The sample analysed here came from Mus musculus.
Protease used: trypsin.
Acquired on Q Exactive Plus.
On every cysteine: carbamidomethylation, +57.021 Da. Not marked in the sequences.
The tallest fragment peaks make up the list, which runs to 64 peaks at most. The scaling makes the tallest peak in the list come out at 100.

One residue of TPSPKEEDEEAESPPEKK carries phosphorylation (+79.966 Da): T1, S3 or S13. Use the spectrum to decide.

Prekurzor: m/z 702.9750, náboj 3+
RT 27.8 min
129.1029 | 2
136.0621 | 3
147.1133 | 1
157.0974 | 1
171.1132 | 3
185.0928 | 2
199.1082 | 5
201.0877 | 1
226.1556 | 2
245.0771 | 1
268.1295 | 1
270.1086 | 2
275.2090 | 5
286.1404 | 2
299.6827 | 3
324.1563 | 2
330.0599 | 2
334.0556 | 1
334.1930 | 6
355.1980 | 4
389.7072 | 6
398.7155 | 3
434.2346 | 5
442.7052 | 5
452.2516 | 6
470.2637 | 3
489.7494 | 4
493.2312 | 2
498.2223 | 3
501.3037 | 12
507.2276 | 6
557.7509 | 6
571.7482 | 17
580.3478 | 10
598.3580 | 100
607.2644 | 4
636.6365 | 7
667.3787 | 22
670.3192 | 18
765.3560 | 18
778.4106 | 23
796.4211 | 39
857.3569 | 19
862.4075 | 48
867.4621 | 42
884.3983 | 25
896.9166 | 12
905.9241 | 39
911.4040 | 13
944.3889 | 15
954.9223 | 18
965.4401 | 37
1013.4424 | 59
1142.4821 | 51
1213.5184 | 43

TPSPKEEDEEAES(ph)PPEKK, with S13 as the site. b9 at 1013.4424, b10 at 1142.4821 and b11 at 1213.5184 can be explained by S13 but not by S3. With the modification on S13 there is a fit to b9 at 1013.4424, b10 at 1142.4821 and b11 at 1213.5184; with it on T1 there is not.

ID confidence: near certain
Peak labels:
598.3580 → y5
1013.4424 → b9
1142.4821 → b10
862.4075 → y15-H3PO4^2
1213.5184 → b11
867.4621 → y8-H3PO4
905.9241 → y16-H3PO4^2
796.4211 → y7-H3PO4
965.4401 → y8
884.3983 → b8
667.3787 → y6-H3PO4
670.3192 → parent-H3PO4^3
765.3560 → y6
954.9223 → y16^2
571.7482 → b10^2
911.4040 → y15^2
501.3037 → y4
580.3478 → y5-H2O
452.2516 → PPEK internal
334.1930 → y6-H3PO4^2
507.2276 → b9^2
434.2346 → y8-H3PO4^2
275.2090 → y2
199.1082 → b2
442.7052 → b8^2
607.2644 → b11^2
355.1980 → PKE internal
498.2223 → b9-H2O^2
299.6827 → y5^2
171.1132 → a2
398.7155 → y7-H3PO4^2
185.0928 → PS internal
324.1563 → PPE internal
286.1404 → b3
129.1029 → y1-H2O
226.1556 → PK internal
201.0877 → EA internal
245.0771 → ED internal
157.0974 → PS-CO internal
147.1133 → y1
268.1295 → b3-H2O